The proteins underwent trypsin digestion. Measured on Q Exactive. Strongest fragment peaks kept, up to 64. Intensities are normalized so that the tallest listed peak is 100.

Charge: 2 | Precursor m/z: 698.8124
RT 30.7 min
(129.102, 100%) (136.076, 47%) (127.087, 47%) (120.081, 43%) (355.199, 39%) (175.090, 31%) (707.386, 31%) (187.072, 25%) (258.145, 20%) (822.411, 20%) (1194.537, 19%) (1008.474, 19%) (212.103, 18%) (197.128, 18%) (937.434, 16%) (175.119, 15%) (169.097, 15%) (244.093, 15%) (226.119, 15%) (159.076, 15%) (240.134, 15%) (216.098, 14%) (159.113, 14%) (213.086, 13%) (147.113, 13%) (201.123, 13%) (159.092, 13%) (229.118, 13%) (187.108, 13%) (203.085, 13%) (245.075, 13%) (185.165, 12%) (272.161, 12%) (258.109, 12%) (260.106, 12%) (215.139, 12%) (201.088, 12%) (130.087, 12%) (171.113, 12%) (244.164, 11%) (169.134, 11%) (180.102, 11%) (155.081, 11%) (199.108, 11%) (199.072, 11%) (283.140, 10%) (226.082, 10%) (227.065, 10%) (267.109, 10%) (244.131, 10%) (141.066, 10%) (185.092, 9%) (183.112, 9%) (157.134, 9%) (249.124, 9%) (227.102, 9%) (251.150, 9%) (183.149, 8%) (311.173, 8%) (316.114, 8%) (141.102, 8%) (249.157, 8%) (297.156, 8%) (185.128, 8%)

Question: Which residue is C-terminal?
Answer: A (alanine).

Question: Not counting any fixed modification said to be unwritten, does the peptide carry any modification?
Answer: No reportable modification.

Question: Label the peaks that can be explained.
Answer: 120.08 is immonium F; 175.09 is a2; 185.13 is y2-H2O; 203.09 is b2; 260.11 is b3; 707.39 is y6; 822.41 is y7; 937.43 is y8; 1008.47 is y9; 1194.54 is y11

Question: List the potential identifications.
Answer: AMGEADDSFNRLA 99%